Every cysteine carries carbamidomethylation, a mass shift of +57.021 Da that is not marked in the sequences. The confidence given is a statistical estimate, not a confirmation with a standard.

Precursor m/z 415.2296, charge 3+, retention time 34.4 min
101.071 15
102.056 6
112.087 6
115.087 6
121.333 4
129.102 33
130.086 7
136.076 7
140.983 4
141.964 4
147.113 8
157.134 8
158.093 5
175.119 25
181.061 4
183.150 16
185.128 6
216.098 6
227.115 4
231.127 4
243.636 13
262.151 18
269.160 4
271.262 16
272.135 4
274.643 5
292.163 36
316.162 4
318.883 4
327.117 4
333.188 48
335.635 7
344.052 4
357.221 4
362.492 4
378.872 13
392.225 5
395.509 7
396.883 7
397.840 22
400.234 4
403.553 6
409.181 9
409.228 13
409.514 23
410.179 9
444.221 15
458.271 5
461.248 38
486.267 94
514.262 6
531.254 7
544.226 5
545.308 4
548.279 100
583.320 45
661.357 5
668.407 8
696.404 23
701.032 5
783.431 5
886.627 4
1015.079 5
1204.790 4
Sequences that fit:
#1 SRLEPLSQASR - firm
Calculated monoisotopic mass: 1242.6680 Da
Precursor error: -0.9 ppm
Explained intensity: 66%
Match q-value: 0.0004
Source protein: VPS10 domain-containing receptor SorCS3 (Sorcs3, Q8VI51)
Order not fixed by the main ion series: S1-L3
Marked peaks: 548.279: y5; 486.267: b4; 333.188: y3; 583.320: b5; 461.248: y4; 292.163: b5(2+); 175.119: y1; 696.404: b6; 262.151: y2; 444.221: y4-17; 101.071: imm(Q); 243.636: b4(2+); 409.228: precursor-18(3+); 668.407: a6; 531.254: y5-17; 112.087: imm(R-17); 102.056: imm(E); 216.098: internal SQ; 158.093: y1-17; 458.271: a4; 783.431: b7; 392.225: b7(2+); 274.643: y5(2+); 661.357: y6; 357.221: b3; 316.162: y3-17; 227.115: b2-17; 231.127: y4(2+)

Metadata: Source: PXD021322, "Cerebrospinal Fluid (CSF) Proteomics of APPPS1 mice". The sample is from Mus musculus. Recorded for this sample: material: cerebrospinal fluid; time: adult. The sample was digested using trypsin. Spectra were recorded on Q Exactive using HCD fragmentation.